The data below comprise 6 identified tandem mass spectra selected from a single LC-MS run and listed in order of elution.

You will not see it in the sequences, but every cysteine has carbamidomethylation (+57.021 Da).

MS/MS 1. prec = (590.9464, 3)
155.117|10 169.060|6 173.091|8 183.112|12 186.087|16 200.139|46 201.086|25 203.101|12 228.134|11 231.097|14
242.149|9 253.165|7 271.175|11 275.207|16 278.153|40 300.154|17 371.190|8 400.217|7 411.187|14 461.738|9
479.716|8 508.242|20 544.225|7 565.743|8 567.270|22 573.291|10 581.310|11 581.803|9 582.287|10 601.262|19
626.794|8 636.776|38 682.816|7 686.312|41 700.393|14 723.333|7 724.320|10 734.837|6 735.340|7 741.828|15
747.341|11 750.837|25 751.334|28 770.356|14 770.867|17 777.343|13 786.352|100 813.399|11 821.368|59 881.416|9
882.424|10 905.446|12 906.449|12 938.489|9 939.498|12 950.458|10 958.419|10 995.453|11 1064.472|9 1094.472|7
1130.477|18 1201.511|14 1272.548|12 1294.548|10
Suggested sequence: AKAEVAAGDHPTDTEMK
Posterior probability: 99%
Alternative assignments: none
Molecular formula: C73H119N21O28S | Calculated monoisotopic mass: 1769.8254 Da | Cleavages seen: 13 of 16
Fragment annotation: 173.091 internal AE-CO; 183.112 b2-NH3; 200.139 b2; 201.086 internal AE; 203.101 internal TE-CO; 231.097 internal TE; 242.149 internal VAA; 253.165 b3-H2O; 271.175 b3; 278.153 y2; 300.154 internal AEV; 371.190 internal AEVA; 400.217 b4; 411.187 y7^2; 479.716 y8^2; 508.242 y4; 544.225 internal PTDTE; 565.743 y10^2; 567.270 y16^3; 601.262 y11^2; 636.776 y12^2; 682.816 b14^2; 686.312 y13^2; 724.320 y6; 741.828 y14-H2O^2; 747.341 b15^2; 750.837 y14^2; 751.334 y14^2+i; 777.343 y15-H2O^2; 786.352 y15^2; 813.399 b9; 821.368 y7; 950.458 b10; 958.419 y8; 1130.477 y10; 1201.511 y11; 1272.548 y12

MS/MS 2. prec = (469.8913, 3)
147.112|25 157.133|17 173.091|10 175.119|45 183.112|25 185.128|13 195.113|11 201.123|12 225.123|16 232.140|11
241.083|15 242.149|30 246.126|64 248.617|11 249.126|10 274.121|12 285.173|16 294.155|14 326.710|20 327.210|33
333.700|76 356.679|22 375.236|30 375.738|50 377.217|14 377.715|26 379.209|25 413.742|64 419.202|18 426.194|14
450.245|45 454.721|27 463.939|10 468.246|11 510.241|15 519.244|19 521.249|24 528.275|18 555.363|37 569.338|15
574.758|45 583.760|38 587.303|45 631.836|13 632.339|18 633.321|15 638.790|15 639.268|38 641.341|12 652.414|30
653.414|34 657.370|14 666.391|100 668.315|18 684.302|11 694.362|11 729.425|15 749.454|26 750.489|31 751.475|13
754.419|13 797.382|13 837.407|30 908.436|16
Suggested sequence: LQEEASYHAFGR
Posterior probability: 99%
Alternative assignments: none
Molecular formula: C62H90N18O20 | Calculated monoisotopic mass: 1406.6579 Da | Cleavages seen: 9 of 11
Fragment annotation: 175.119 y1; 225.123 b2-NH3; 232.140 y2; 242.149 b2; 294.155 y5^2; 379.209 y3; 419.202 y7^2; 450.245 y4; 454.721 y8^2; 510.241 y9-H2O^2; 519.244 y9^2; 574.758 y10-H2O^2; 583.760 y10^2; 587.303 y5; 638.790 y11-H2O^2; 837.407 y7; 908.436 y8

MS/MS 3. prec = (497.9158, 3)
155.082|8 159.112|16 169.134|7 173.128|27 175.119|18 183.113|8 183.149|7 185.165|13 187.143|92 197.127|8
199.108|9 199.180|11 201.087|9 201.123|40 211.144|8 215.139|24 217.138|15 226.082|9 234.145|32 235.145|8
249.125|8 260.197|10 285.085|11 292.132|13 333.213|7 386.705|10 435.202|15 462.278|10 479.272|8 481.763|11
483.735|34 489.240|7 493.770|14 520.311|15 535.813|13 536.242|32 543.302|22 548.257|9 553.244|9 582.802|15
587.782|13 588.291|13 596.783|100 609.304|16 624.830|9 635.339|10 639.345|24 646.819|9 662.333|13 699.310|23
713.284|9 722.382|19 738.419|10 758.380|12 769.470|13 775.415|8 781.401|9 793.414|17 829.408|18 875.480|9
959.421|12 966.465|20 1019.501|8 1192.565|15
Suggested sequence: LSVPEHSFDFVSK
Posterior probability: 90%
Alternative assignments: none
Molecular formula: C69H102N16O21 | Calculated monoisotopic mass: 1490.7405 Da | Cleavages seen: 7 of 12
Fragment annotation: 173.128 a2; 183.113 b2-H2O; 201.123 b2; 234.145 y2; 333.213 y3; 483.735 y8^2; 548.257 y9^2; 587.782 y10-H2O^2; 596.783 y10^2; 713.284 internal PEHSFD; 829.408 y7; 966.465 y8; 1192.565 y10
Likely co-fragmented peptide: DIVHSGLAYTMER (3+, m/z 497.91): 175.119 y1; 435.202 y3; 699.310 y5; 722.382 b7; 793.414 b8

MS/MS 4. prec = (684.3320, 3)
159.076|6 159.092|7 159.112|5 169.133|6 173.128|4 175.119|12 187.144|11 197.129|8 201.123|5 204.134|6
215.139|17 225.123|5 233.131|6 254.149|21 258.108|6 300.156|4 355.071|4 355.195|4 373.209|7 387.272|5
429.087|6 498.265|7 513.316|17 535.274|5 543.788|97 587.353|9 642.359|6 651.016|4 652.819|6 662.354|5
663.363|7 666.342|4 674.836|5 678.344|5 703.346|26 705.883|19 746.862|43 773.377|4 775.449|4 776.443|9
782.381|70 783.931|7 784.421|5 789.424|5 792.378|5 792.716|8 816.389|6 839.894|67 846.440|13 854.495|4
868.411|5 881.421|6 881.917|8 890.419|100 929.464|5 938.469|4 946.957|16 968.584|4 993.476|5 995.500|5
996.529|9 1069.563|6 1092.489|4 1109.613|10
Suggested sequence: GTITDASGFDPMRDAEVLR
Posterior probability: 99%
Alternative assignments: none
Molecular formula: C86H139N25O31S | Calculated monoisotopic mass: 2049.9790 Da | Cleavages seen: 11 of 18
Fragment annotation: 159.076 b2; 175.119 y1; 187.144 internal TI-CO; 197.129 internal TI-H2O; 215.139 internal TI; 254.149 b3-H2O; 300.156 internal AEV; 355.195 b4-H2O; 373.209 b4; 387.272 y3; 535.274 y9-NH3^2; 543.788 y9^2; 587.353 y5; 674.836 y11^2; 703.346 y12^2; 746.862 y13^2; 773.377 y14-H2O^2; 782.381 y14^2; 839.894 y15^2; 881.421 y16-H2O^2; 881.917 y16-H2O^2+i; 890.419 y16^2; 946.957 y17^2

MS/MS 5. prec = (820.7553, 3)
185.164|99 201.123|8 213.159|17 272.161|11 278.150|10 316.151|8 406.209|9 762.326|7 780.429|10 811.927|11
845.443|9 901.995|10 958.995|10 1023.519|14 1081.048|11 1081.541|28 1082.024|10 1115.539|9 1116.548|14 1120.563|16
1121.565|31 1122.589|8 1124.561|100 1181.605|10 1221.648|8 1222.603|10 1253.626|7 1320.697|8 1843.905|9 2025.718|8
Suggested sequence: VISDEDLELLLDRSDLIDQMK
Posterior probability: 90%
Alternative assignments: none
Molecular formula: C105H178N26O39S | Calculated monoisotopic mass: 2459.2465 Da | Cleavages seen: 7 of 20
Fragment annotation: 185.164 a2; 201.123 internal IS; 213.159 b2; 278.150 y2; 316.151 internal ISD; 406.209 y3; 780.429 y13^2; 958.995 y16^2; 1023.519 y17^2; 1081.048 y18^2; 1081.541 y18^2+i; 1115.539 y19-H2O^2; 1124.561 y19^2

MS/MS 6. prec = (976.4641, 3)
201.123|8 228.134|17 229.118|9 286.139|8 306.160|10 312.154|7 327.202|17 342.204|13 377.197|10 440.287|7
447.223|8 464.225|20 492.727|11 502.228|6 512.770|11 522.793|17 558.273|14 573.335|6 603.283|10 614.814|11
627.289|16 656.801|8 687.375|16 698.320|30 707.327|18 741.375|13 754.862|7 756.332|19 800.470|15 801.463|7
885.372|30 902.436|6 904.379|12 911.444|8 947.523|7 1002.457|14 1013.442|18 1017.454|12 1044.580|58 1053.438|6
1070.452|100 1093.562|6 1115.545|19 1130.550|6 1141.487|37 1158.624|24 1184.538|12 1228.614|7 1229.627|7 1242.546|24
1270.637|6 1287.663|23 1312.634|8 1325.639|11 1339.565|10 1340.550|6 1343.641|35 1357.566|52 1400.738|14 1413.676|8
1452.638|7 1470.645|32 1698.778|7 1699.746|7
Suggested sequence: QVVIDGETCLLDILDTAGQEEYSAMR isolated at M+1
Posterior probability: 90%
Alternative assignments: none
Molecular formula: C123H200N32O46S2 | Calculated monoisotopic mass: 2925.3736 Da | Cleavages seen: 20 of 25
Fragment annotation: 201.123 internal ID-CO; 228.134 b2; 229.118 internal ID; 306.160 y2; 327.202 b3; 342.204 internal LLD; 377.197 y3; 440.287 b4; 464.225 y4; 502.228 internal CLLD; 627.289 y5; 741.375 b7; 756.332 y6; 885.372 y7; 1002.457 b9; 1013.442 y8; 1053.438 y9-NH3; 1070.452 y9; 1115.545 b10; 1141.487 y10; 1228.614 b11; 1229.627 b11+i; 1242.546 y11; 1325.639 b12-H2O; 1339.565 y12-H2O; 1340.550 y12-NH3; 1343.641 b12; 1357.566 y12; 1452.638 y13-H2O; 1470.645 y13; 1698.778 y15
Likely co-fragmented peptide: LGDPAEYAHMVQTIIENPFLNGEVIR (3+, m/z 976.15): 286.139 b3; 573.335 y5; 687.375 y6; 947.523 y8; 1044.580 y9; 1158.624 y10; 1184.538 b11; 1287.663 y11

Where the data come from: The sample derives from Cricetulus griseus. Recorded for this sample: strain: CHO-K1 (monoclonal antibody producing); material: cells; medium: SFM-II; treatment: temperature shift to 31 °C. Protein digestion was performed with trypsin. The mass spectrometer used was Orbitrap Eclipse, with HCD as the fragmentation method.